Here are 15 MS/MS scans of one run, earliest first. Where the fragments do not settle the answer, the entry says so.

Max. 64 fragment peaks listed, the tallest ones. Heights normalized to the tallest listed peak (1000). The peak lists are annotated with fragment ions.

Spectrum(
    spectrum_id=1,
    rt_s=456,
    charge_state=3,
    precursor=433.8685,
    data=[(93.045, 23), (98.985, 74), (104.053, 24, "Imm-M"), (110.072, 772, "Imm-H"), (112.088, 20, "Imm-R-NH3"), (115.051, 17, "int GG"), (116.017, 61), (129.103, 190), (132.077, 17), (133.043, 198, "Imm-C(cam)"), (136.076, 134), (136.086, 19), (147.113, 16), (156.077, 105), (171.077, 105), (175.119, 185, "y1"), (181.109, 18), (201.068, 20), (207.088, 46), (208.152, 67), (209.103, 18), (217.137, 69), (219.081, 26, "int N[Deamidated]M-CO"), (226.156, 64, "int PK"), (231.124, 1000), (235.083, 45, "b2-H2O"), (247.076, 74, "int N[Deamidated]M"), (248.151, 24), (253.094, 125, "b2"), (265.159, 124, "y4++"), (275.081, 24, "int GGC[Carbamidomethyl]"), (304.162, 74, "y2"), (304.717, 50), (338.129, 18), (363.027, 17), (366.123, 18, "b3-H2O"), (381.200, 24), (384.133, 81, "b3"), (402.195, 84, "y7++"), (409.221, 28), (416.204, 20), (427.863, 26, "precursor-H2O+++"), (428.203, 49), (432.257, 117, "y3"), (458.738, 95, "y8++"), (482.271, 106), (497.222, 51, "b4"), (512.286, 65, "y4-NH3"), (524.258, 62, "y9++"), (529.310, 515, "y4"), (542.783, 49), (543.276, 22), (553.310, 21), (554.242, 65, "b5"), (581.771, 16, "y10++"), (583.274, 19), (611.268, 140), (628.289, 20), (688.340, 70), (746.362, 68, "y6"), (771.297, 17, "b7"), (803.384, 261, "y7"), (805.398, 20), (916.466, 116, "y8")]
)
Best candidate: HN[Deamidated]MLGGC[Carbamidomethyl]PKER (99%)
Formula: C52H86N18O17S2 | Theoretical neutral mass: 1298.5860 Da | Backbone bonds with an ion: 9 of 10 | From protein: Glutathione S-transferase class-mu 26 kDa isozyme (P08515) | Protein's organism: Schistosoma japonicum | Neutral mass: 1298.584 Da

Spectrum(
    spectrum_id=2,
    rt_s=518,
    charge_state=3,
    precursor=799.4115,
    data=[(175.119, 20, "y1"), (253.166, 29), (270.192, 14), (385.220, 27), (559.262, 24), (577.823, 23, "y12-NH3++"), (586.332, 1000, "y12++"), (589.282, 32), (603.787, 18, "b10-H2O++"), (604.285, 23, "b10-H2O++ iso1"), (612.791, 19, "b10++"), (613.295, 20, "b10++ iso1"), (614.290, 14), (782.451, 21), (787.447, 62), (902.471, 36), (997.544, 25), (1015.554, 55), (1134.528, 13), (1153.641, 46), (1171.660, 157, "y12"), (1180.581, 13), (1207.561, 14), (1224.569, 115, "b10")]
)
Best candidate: DWMHTGRRPSGLC[Carbamidomethyl]GAALLVAAR picked at isotope +1 (20%); alternatively LRDHDDAAESLIEQTTALNKR (10%); alternatively anything else (70%)
Neutral mass: 2395.213 Da (M+1 peak)

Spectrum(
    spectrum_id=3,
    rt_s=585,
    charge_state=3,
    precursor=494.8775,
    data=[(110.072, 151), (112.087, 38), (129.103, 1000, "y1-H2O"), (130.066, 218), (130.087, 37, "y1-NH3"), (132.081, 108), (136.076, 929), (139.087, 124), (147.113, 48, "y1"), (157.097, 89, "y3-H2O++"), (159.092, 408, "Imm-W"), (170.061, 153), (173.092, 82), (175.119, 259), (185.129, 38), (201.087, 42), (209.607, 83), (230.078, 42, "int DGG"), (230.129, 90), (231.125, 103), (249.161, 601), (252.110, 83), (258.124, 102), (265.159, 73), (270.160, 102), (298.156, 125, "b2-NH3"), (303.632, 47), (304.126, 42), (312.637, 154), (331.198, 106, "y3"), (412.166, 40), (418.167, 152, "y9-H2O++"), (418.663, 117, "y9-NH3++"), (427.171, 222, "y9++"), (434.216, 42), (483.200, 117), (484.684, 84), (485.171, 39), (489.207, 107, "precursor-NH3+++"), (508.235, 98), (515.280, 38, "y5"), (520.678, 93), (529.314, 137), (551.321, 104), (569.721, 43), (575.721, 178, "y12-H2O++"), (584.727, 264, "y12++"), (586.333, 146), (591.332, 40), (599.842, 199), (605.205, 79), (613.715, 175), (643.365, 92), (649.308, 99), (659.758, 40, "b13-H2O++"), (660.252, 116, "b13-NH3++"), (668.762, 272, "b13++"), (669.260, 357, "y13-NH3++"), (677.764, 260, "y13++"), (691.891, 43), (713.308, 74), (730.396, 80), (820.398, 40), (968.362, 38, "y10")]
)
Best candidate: KWAEDGGDAPSPSK plus a calcium ion in place of two protons (+37.947 Da), site not determined (90%)
From protein: Prolyl hydroxylase EGLN2 (EGLN2, Q96KS0) | Protein's organism: Homo sapiens | Neutral mass: 1481.611 Da

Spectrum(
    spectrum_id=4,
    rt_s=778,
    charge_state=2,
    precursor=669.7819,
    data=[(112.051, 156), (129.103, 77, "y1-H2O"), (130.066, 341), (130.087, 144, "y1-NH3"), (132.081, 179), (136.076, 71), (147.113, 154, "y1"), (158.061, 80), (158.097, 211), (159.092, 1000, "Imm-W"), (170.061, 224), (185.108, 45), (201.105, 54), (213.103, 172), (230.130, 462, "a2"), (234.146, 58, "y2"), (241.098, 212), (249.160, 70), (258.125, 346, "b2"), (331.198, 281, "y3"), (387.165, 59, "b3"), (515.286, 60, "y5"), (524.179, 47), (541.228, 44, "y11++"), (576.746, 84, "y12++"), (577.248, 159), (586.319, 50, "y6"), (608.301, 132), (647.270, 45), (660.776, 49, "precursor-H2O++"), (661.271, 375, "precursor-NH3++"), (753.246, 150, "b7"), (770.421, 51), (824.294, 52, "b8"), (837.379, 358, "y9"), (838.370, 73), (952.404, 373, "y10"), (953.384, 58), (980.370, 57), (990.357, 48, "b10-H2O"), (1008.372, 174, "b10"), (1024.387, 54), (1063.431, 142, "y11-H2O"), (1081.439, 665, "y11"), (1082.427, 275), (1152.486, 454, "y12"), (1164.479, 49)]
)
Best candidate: WAEDGGDAPSPSK with a sodium ion in place of a proton (+21.982 Da); the site is not settled (90%)
From protein: Prolyl hydroxylase EGLN2 (EGLN2, Q96KS0) | Protein's organism: Homo sapiens | Neutral mass: 1337.549 Da

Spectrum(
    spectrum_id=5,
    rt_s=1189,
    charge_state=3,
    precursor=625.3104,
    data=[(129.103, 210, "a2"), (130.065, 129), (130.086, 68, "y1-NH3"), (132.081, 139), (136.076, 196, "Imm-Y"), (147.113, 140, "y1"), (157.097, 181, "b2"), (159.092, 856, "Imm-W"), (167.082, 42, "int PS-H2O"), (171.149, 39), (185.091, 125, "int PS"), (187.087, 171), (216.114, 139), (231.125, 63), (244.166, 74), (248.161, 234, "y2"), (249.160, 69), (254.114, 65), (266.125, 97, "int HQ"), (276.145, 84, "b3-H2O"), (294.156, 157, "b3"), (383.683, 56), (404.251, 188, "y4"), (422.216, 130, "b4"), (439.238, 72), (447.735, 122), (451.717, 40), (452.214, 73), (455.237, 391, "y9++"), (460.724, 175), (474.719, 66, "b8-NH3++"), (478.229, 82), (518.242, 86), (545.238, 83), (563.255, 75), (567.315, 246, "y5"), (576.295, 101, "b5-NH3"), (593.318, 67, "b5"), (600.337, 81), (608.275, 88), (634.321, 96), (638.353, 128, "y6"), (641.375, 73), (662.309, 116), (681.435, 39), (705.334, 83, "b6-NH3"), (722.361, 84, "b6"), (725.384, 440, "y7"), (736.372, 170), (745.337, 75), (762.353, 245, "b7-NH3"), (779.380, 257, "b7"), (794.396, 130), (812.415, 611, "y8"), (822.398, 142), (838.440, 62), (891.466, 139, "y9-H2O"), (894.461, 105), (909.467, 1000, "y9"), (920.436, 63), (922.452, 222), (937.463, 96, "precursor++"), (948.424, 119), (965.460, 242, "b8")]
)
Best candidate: GVHQK[Carbamyl]EGWPSSAYGVTK (90%)
Formula: C83H124N24O26 | Theoretical neutral mass: 1872.9119 Da | Backbone bonds with an ion: 14 of 16 | From protein: Carbonyl reductase [NADPH] 1 (CBR1, P16152) | Protein's organism: Homo sapiens | Neutral mass: 1872.909 Da

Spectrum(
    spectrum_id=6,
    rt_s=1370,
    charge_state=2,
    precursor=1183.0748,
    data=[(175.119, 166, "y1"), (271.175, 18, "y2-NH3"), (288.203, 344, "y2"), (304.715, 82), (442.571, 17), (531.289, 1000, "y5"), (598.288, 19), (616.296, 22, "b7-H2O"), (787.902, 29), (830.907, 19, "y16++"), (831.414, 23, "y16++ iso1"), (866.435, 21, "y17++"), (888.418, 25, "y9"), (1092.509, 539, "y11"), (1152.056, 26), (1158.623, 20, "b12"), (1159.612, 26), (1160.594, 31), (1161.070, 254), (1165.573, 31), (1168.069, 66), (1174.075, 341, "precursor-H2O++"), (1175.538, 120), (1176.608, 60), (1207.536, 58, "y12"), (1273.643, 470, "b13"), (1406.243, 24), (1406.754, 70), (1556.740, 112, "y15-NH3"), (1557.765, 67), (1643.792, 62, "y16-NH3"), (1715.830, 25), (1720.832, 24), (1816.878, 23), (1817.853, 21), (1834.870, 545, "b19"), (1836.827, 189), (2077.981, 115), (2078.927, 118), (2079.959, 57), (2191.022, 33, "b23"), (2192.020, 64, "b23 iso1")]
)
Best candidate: ATATSTTASPLRDGFGGQDGGELR (90%)
Formula: C97H157N31O38 | Theoretical neutral mass: 2364.1306 Da | Backbone bonds with an ion: 8 of 23 | From protein: Prolyl hydroxylase EGLN2 (EGLN2, Q96KS0) | Protein's organism: Homo sapiens | Neutral mass: 2364.135 Da

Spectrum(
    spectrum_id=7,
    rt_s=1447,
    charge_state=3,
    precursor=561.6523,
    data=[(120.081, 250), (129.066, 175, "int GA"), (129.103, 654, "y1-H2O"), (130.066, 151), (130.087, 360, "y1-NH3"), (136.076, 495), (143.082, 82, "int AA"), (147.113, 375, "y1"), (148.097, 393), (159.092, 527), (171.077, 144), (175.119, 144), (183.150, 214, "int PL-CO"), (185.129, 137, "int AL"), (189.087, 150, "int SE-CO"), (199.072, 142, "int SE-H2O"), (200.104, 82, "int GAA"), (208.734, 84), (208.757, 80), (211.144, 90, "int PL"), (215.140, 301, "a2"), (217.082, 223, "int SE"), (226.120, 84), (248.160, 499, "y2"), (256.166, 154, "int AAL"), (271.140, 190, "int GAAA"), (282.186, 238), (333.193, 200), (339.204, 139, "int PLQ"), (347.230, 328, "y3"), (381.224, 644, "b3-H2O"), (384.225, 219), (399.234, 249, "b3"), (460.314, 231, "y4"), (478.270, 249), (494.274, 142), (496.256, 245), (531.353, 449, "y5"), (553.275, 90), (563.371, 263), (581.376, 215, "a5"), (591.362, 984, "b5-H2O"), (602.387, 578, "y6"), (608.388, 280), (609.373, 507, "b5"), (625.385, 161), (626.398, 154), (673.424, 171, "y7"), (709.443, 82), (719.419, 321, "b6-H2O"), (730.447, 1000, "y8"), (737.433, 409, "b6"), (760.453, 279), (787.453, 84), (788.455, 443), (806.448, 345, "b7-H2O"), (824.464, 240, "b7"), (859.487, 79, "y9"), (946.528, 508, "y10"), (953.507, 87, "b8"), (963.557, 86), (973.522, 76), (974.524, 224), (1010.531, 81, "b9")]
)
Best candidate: ELRPLQSEGAAALVTK (99%)
Formula: C73H127N21O24 | Theoretical neutral mass: 1681.9363 Da | Backbone bonds with an ion: 12 of 15 | From protein: Prolyl hydroxylase EGLN2 (EGLN2, Q96KS0) | Protein's organism: Homo sapiens | Neutral mass: 1681.935 Da | Termini: one end was not made by the enzyme

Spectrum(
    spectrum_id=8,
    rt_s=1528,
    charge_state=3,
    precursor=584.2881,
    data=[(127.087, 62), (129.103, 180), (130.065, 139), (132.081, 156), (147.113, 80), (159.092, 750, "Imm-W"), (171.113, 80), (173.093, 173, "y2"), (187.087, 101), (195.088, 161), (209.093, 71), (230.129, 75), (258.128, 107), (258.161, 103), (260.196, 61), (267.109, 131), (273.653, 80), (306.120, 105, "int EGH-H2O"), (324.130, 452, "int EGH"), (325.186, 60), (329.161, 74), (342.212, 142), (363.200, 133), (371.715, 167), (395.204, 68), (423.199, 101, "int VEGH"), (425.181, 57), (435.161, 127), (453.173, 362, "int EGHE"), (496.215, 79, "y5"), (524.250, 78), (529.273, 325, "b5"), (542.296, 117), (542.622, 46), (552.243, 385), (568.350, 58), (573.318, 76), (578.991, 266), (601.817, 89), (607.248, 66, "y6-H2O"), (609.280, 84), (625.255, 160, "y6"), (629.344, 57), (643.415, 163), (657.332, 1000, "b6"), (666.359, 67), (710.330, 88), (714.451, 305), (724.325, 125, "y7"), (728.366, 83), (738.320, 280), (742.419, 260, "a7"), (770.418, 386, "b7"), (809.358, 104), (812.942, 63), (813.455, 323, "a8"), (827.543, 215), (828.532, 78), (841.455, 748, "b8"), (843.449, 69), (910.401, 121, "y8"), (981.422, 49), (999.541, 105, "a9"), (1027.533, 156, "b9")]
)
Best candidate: SIRGDQIAWVEGHEPG (99%)
Formula: C76H115N23O25 | Theoretical neutral mass: 1749.8434 Da | Backbone bonds with an ion: 8 of 15 | From protein: Prolyl hydroxylase EGLN2 (EGLN2, Q96KS0) | Protein's organism: Homo sapiens | Neutral mass: 1749.842 Da | Termini: one end was not made by the enzyme

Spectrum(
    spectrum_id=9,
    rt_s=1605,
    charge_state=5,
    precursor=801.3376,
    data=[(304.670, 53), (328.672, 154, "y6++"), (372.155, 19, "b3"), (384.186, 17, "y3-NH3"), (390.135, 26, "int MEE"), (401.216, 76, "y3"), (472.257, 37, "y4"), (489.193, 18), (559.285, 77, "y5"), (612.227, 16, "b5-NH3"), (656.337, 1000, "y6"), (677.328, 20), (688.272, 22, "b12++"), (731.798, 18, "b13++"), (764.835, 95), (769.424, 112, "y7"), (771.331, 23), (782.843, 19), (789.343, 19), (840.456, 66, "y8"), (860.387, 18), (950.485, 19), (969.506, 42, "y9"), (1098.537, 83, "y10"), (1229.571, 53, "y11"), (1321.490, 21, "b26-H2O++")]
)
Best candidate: QENQEAEREGGM[Oxidation]SC[Carbamidomethyl]SC[Carbamidomethyl]SSGSGEASAGLMEEALPSAPER picked at isotope +1 (85%); alternatively anything else (15%)
Formula: C154H249N49O68S4 | Theoretical neutral mass: 4000.6415 Da | Backbone bonds with an ion: 12 of 37 | From protein: Prolyl hydroxylase EGLN2 (EGLN2, Q96KS0) | Protein's organism: Homo sapiens | Neutral mass: 4001.652 Da (M+1 peak)

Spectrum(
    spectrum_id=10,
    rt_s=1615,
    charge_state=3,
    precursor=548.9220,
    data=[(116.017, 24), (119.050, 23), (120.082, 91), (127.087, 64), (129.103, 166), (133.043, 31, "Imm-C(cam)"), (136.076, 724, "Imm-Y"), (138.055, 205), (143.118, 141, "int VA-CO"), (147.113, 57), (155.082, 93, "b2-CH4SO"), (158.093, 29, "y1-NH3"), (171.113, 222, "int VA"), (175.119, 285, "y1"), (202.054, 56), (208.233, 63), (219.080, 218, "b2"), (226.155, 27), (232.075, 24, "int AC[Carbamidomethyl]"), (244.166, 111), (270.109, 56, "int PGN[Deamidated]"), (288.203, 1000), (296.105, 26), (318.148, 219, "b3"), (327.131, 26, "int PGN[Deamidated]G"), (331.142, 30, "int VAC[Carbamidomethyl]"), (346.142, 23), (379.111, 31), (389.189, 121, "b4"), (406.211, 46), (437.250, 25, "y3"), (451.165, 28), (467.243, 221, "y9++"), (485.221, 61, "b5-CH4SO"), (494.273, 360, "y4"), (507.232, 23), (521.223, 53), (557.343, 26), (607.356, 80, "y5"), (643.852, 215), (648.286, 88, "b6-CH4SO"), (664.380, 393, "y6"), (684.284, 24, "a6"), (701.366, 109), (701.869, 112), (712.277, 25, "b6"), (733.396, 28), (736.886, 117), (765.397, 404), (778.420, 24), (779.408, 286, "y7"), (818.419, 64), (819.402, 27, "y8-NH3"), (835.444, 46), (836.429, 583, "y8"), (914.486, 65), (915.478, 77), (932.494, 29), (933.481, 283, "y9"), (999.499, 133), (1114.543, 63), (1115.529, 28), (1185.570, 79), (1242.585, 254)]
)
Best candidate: AM[Oxidation]VAC[Carbamidomethyl]YPGN[Deamidated]GLGYVR (98%)
Formula: C71H109N19O22S2 | Theoretical neutral mass: 1643.7436 Da | Backbone bonds with an ion: 11 of 14 | From protein: Prolyl hydroxylase EGLN2 (EGLN2, Q96KS0) | Protein's organism: Homo sapiens | Neutral mass: 1643.744 Da

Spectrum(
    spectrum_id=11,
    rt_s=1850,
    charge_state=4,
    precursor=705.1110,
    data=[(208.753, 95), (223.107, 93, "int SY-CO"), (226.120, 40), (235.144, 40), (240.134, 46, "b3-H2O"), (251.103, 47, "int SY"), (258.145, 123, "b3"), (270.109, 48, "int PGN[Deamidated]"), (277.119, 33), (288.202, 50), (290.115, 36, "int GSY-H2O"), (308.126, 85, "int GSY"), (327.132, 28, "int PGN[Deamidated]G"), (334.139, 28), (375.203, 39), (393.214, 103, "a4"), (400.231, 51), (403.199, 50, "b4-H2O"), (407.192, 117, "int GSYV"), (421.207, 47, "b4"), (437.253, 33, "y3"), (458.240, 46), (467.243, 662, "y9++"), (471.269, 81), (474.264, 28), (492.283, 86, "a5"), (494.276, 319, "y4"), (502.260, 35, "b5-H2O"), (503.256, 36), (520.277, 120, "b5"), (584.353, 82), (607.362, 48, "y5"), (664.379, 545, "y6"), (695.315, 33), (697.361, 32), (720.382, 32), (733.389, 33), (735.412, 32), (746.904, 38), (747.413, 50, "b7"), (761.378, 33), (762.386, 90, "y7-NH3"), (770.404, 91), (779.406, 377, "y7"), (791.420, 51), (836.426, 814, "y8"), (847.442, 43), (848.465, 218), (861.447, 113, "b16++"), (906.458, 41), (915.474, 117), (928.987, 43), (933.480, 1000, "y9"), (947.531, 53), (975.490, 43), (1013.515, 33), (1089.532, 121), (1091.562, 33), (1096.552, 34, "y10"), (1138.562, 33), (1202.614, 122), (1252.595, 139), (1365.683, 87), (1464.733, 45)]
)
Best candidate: LGSYVINGRTKAMVAC[Carbamidomethyl]YPGN[Deamidated]GLGYVR (90%)
Formula: C124H197N35O36S2 | Theoretical neutral mass: 2816.4102 Da | Backbone bonds with an ion: 12 of 25 | From protein: Prolyl hydroxylase EGLN2 (EGLN2, Q96KS0) | Protein's organism: Homo sapiens | Neutral mass: 2816.415 Da

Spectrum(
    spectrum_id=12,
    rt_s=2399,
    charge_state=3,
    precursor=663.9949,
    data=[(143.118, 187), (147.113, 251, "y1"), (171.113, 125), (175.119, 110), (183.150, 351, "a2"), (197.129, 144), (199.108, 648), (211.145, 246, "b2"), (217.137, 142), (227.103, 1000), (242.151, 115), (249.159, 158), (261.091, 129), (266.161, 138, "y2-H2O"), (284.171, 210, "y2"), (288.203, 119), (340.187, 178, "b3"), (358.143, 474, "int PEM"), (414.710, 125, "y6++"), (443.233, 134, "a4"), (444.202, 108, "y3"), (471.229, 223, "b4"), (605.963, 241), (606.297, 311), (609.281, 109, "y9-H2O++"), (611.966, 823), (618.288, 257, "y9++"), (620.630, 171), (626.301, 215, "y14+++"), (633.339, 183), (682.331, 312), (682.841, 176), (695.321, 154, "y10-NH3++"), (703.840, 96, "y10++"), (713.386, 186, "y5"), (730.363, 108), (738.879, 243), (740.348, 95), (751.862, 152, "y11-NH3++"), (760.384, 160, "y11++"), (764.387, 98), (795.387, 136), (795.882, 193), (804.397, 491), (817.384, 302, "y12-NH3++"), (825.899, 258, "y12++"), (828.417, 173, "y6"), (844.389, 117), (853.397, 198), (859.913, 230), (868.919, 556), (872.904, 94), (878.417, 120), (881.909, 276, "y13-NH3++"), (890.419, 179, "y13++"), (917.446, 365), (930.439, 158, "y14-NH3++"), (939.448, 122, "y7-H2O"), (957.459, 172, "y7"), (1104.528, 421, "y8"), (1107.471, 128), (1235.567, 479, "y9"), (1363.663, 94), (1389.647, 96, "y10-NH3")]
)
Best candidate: LPEMLK[Carbamyl]MFEDRLC[Carbamidomethyl]HK (65%); alternatively [Carbamyl]-LPEMLKMFEDRLC[Carbamidomethyl]HK (25%); alternatively anything else (10%)
From protein: Glutathione S-transferase class-mu 26 kDa isozyme (P08515) | Protein's organism: Schistosoma japonicum | Neutral mass: 1988.963 Da

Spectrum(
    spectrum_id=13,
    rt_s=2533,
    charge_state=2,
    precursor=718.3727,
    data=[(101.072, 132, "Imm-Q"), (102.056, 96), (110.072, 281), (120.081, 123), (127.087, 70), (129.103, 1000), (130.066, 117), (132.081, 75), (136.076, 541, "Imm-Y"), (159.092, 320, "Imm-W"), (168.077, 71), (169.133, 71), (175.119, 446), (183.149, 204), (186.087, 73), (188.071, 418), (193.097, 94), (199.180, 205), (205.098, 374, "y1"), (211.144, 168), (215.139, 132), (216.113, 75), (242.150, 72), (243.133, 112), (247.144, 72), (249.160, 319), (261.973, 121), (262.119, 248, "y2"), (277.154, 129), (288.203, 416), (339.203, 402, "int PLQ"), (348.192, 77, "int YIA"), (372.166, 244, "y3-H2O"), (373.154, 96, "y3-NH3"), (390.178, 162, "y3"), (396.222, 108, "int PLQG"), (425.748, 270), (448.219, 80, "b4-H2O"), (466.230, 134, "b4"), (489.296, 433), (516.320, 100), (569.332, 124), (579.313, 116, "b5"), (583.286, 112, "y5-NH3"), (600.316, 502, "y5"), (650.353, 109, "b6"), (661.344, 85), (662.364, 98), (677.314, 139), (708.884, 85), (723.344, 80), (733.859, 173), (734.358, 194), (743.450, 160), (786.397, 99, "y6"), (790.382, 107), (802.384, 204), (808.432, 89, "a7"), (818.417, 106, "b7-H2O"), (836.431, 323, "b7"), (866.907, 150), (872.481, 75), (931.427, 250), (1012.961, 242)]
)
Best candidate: SSKYIAWPLQGW (99%)
Formula: C70H98N16O17 | Theoretical neutral mass: 1434.7296 Da | Backbone bonds with an ion: 7 of 11 | From protein: Glutathione S-transferase class-mu 26 kDa isozyme (P08515) | Protein's organism: Schistosoma japonicum | Neutral mass: 1434.731 Da | Termini: one end was not made by the enzyme

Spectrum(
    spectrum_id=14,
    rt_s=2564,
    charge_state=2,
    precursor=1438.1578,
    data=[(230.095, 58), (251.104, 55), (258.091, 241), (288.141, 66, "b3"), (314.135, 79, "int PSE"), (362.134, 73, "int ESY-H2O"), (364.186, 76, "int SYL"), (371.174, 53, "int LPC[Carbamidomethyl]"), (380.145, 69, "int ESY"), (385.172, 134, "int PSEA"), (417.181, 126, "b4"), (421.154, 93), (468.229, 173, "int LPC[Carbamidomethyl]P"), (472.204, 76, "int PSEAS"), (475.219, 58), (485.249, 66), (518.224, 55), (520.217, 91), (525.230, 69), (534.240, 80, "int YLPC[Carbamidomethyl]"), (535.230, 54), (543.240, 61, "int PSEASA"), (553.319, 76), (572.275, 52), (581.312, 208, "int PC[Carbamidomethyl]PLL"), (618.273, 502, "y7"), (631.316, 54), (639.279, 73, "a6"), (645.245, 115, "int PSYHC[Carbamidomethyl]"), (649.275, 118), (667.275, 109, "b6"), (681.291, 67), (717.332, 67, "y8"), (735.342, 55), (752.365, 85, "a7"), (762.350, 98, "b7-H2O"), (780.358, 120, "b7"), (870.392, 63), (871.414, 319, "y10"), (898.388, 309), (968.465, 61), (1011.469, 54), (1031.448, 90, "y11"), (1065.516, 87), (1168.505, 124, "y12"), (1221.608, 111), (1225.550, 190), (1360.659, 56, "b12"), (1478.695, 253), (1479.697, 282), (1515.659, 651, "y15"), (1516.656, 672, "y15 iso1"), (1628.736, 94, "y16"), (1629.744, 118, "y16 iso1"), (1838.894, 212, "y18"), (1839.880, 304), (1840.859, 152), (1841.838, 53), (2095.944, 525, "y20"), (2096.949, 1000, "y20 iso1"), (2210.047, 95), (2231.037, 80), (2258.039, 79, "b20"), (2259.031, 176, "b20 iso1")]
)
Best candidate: MGVESYLPC[Carbamidomethyl]PLLPSYHC[Carbamidomethyl]PGVPSEASAG (90%)
Formula: C126H191N31O40S3 | Theoretical neutral mass: 2874.3027 Da | Backbone bonds with an ion: 12 of 26 | From protein: Prolyl hydroxylase EGLN2 (EGLN2, Q96KS0) | Protein's organism: Homo sapiens | Neutral mass: 2874.301 Da | Termini: one end was not made by the enzyme

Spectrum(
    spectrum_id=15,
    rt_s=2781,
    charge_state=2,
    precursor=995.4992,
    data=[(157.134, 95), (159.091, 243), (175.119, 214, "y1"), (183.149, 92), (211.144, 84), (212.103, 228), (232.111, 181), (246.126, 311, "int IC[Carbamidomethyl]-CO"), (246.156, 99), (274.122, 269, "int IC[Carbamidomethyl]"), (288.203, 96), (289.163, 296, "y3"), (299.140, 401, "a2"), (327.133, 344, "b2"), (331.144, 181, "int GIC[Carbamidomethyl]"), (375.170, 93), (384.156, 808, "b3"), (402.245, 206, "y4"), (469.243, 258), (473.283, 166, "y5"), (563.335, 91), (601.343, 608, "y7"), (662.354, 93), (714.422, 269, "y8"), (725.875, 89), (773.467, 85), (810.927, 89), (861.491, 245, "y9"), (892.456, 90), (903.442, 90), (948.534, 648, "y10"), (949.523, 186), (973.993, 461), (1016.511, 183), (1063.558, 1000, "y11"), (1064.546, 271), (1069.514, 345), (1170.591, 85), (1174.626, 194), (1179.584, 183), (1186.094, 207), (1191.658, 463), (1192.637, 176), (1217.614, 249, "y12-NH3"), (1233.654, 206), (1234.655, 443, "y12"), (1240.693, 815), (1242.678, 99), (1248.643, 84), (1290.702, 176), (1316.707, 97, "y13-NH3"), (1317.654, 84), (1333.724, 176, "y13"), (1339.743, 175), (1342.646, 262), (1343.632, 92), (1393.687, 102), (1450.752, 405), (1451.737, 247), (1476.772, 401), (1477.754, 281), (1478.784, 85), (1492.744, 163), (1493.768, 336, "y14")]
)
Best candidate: YYGIC[Carbamidomethyl]VK[Carbamyl]DSFLGAALGGR (90%)
Formula: C89H136N24O26S | Theoretical neutral mass: 1988.9778 Da | Backbone bonds with an ion: 14 of 17 | From protein: Prolyl hydroxylase EGLN2 (EGLN2, Q96KS0) | Protein's organism: Homo sapiens | Neutral mass: 1988.984 Da

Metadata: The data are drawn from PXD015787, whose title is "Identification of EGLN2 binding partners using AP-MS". The sample under study is from Homo sapiens. Sample details: material: cell lysate GST pull-down; extract: GST affinity purification, tryptic peptides. Cleaved with trypsin. Spectra were recorded on Q Exactive using HCD fragmentation.